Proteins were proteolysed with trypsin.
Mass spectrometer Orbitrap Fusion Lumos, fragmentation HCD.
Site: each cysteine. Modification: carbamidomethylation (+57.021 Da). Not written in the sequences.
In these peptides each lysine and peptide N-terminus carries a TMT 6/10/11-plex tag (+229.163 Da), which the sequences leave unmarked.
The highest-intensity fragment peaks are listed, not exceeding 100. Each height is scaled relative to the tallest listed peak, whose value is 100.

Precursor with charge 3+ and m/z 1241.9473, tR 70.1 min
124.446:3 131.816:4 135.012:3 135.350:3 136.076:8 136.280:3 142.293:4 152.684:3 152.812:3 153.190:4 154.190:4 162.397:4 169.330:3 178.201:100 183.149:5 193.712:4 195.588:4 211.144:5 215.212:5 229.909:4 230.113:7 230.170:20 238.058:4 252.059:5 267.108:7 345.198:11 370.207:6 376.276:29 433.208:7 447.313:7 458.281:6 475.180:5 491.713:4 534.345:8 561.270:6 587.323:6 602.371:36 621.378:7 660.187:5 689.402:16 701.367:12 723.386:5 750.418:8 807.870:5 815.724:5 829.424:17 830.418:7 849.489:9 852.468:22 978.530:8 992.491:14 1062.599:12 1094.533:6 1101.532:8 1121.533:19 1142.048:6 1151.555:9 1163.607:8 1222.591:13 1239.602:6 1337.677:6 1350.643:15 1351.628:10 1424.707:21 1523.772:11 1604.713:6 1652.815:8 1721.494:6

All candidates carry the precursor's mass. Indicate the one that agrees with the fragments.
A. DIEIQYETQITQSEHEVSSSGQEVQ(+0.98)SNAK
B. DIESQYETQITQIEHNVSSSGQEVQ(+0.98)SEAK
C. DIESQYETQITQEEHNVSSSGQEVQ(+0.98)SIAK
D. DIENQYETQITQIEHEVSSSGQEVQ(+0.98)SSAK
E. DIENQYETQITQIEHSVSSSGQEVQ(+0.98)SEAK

Option: D; peptide: DIENQYETQITQIEHEVSSSGQEVQ(+0.98)SSAK. How many b and y ions does each candidate match? 5 for A, 6 for B, 6 for C, 20 for D and 12 for E.

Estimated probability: 99%
Assignments:
imm Y	136.076
whole tag	230.170
b1	345.198
y1	376.276
y2	447.313
b2	458.281
y3	534.345
b3	587.323
y4	621.378
b4	701.367
y5	750.418
b5	829.424
y6	849.489
y7	978.530
b6	992.491
b7	1121.533
b17-NH3 2+	1142.048
y9	1163.607
y11	1337.677
b9	1350.643
y12	1424.707
y13	1523.772
y14	1652.815